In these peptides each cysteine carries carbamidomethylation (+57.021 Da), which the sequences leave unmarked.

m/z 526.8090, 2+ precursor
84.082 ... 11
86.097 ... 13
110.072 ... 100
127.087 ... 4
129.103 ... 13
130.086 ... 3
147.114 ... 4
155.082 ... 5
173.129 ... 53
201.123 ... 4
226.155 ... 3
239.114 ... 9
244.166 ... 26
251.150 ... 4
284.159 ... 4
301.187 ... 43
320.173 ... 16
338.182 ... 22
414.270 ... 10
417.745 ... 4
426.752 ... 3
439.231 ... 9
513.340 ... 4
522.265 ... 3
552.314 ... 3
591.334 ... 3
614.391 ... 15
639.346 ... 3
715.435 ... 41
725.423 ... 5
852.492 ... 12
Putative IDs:
  SLHTTVIGPK	secure
Precursor error: +0.8 ppm | Matched intensity: 98% | Bonds covered: 8 of 9 | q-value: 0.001 | Organism: Bacillus subtilis | Measured neutral mass: 1051.603 Da
Ions assigned:
84.082 ... 11 Imm-K-NH3
86.097 ... 13 Imm-L/I
110.072 ... 100 Imm-H
127.087 ... 4 int GP-CO
129.103 ... 13 y(1)-H2O
130.086 ... 3 y(1)-NH3
147.114 ... 4 y(1)
155.082 ... 5 int GP
173.129 ... 53 a(2)
201.123 ... 4 b(2)
226.155 ... 3 y(2)-H2O
239.114 ... 9 int HT
244.166 ... 26 y(2)
251.150 ... 4 int LH
284.159 ... 4 y(3)-NH3
301.187 ... 43 y(3)
320.173 ... 16 b(6)++
338.182 ... 22 b(3)
414.270 ... 10 y(4)
417.745 ... 4 y(8)-H2O++
426.752 ... 3 y(8)++
439.231 ... 9 b(4)
513.340 ... 4 y(5)
522.265 ... 3 b(5)-H2O
552.314 ... 3 none
591.334 ... 3 none
614.391 ... 15 y(6)
639.346 ... 3 b(6)
715.435 ... 41 y(7)
725.423 ... 5 none
852.492 ... 12 y(8)

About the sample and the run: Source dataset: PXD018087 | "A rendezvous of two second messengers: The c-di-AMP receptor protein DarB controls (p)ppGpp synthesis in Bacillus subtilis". The sample was taken from Bacillus subtilis subsp. subtilis str. 168. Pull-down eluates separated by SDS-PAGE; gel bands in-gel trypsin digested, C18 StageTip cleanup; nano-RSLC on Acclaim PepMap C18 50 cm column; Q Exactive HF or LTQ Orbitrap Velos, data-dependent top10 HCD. Sample conditions: strain: 168; material: affinity pull-down eluate; extract: SDS-PAGE gel band, in-gel trypsin digest. Digestion of the proteins employed trypsin. Fragmentation was done with HCD.